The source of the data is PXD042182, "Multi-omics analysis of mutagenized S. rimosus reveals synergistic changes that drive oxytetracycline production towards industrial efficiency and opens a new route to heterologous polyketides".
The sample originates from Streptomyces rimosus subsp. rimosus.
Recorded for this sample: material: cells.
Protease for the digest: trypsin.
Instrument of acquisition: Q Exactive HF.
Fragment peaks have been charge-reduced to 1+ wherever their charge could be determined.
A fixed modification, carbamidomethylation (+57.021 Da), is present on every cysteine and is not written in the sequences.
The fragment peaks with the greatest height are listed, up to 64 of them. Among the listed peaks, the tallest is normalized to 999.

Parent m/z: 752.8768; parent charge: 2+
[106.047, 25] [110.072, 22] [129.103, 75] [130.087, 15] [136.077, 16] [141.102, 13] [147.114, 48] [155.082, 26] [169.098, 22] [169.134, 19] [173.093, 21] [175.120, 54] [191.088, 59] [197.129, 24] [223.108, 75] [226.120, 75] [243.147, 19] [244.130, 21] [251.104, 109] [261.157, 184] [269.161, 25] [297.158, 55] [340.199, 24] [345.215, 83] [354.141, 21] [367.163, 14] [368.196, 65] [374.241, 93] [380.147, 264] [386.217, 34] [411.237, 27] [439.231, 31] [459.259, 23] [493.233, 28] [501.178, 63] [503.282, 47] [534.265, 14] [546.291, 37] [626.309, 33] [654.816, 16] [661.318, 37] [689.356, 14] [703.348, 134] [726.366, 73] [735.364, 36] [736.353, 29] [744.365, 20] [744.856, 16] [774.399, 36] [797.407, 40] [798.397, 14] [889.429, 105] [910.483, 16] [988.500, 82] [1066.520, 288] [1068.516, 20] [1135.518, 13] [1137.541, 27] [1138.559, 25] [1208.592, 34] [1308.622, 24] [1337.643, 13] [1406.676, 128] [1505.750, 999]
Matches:
#1 APGAAAPGGETSTVYR (confidence 99%)
Elemental formula: C64H101N19O23 | Monoisotopic mass: 1503.7318 Da | Precursor error: +4.8 ppm | Matched intensity: 18% | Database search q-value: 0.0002 | Protein: DUF6542 domain-containing protein (SRIMR7_14130, A0ABY3YZ15) | Protein's organism: Streptomyces rimosus | Neutral mass: 1503.739 Da | Residues the ladder does not order: A1-P2, P7-Y15
Labelled peaks:
[106.047, 25](unknown) [110.072, 22](unknown) [129.103, 75](unknown) [130.087, 15](unknown) [136.077, 16](imm. Y) [141.102, 13](a2) [147.114, 48](unknown) [155.082, 26](unknown) [169.098, 22](b2) [169.134, 19](unknown) [173.093, 21](unknown) [175.120, 54](y1) [191.088, 59](unknown) [197.129, 24](unknown) [223.108, 75](unknown) [226.120, 75](b3) [243.147, 19](unknown) [244.130, 21](unknown) [251.104, 109](unknown) [261.157, 184](unknown) [269.161, 25](a4) [297.158, 55](b4) [340.199, 24](a5) [345.215, 83](unknown) [354.141, 21](unknown) [367.163, 14](unknown) [368.196, 65](b5) [374.241, 93](unknown) [380.147, 264](unknown) [386.217, 34](unknown) [411.237, 27](a6) [439.231, 31](b6) [459.259, 23](unknown) [493.233, 28](unknown) [501.178, 63](unknown) [503.282, 47](unknown) [534.265, 14](unknown) [546.291, 37](unknown) [626.309, 33](unknown) [654.816, 16](unknown) [661.318, 37](unknown) [689.356, 14](unknown) [703.348, 134](unknown) [726.366, 73](unknown) [735.364, 36](unknown) [736.353, 29](unknown) [744.365, 20](precursor-NH3²⁺) [744.856, 16](unknown) [774.399, 36](unknown) [797.407, 40](unknown) [798.397, 14](unknown) [889.429, 105](unknown) [910.483, 16](unknown) [988.500, 82](unknown) [1066.520, 288](y10) [1068.516, 20](unknown) [1135.518, 13](unknown) [1137.541, 27](unknown) [1138.559, 25](unknown) [1208.592, 34](y12) [1308.622, 24](unknown) [1337.643, 13](unknown) [1406.676, 128](unknown) [1505.750, 999](unknown)